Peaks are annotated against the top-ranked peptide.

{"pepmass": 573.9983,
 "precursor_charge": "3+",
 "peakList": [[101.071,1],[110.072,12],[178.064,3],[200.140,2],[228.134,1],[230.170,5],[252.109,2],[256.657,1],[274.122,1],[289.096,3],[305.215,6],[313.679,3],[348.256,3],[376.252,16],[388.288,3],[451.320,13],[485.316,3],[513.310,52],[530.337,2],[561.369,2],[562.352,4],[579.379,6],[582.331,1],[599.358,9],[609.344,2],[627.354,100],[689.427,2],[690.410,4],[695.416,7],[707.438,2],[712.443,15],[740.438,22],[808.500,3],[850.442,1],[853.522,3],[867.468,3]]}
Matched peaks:
m/z 451.320: y1 +K(tmtpro)
m/z 579.379: y2 +Q
m/z 707.438: y3 +Q
m/z 867.468: y4 +C(cam)
m/z 376.252: b1 +(tmtpro)-A
m/z 513.310: b2 +H
m/z 627.354: b3 +N
m/z 740.438: b4 +L
m/z 853.522: b5 +L
m/z 561.369: y2-18
m/z 562.352: y2-17
m/z 689.427: y3-18
m/z 690.410: y3-17
m/z 850.442: y4-17
m/z 609.344: b3-18
m/z 348.256: a1
m/z 485.316: a2
m/z 599.358: a3
m/z 712.443: a4
m/z 200.140: NL-28 internal
m/z 228.134: NL internal
m/z 252.109: HN internal
m/z 274.122: LC(cam) internal
m/z 289.096: C(cam)Q internal
m/z 101.071: immonium Q
m/z 110.072: immonium H
m/z 305.215: cleaved tag
Interpretation: (tmtpro)-AHNLLC(cam)QQK(tmtpro)
Confidence: near certain
Molecular formula: C62[13C]14H128N18[15N]4O20S; Backbone bonds with an ion: 8 of 8; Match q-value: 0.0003; Measured neutral mass: 1718.973 Da; Order taken from the database: none

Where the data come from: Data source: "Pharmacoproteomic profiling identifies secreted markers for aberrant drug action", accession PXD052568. Sample origin: Homo sapiens. Experimental condition: strain: HepaRG. The digest was prepared with trypsin.